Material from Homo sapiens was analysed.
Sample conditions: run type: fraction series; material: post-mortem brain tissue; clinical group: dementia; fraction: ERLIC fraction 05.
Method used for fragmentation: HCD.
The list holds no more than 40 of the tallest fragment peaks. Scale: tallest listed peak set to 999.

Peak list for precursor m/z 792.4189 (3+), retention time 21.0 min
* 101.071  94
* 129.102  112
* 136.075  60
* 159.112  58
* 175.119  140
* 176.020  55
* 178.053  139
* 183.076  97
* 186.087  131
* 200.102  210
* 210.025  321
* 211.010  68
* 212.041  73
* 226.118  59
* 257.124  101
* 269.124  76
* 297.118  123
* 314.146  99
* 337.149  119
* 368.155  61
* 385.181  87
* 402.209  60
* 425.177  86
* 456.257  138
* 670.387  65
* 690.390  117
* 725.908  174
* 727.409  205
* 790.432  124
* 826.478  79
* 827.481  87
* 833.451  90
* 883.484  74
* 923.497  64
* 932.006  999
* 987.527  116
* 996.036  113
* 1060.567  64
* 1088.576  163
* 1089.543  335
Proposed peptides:
1. AQGGAQPSVEAPAAPRPTATQLTR, 0.90
Mass error: -0.2 ppm | Cleavages seen: 9 of 23 | Protein match: Mitochondrial glutamate carrier 1 (SLC25A22, Q9H936) | Organism: Homo sapiens | Residues whose order the peaks leave open: A1-Q2, S8-E10, P12-T23
Identified fragments:
101.071	immonium Q
175.119	y1
183.076	b2-NH3
186.087	int. QG
200.102	b2
226.118	int. QP
257.124	b3
297.118	b4-NH3
314.146	b4
368.155	b5-NH3
385.181	b5
690.390	y13(2+)
725.908	y14(2+)
883.484	y17(2+)
923.497	y18-NH3(2+)
932.006	y18(2+)
987.527	y19-NH3(2+)
996.036	y19(2+)
1088.576	y22(2+)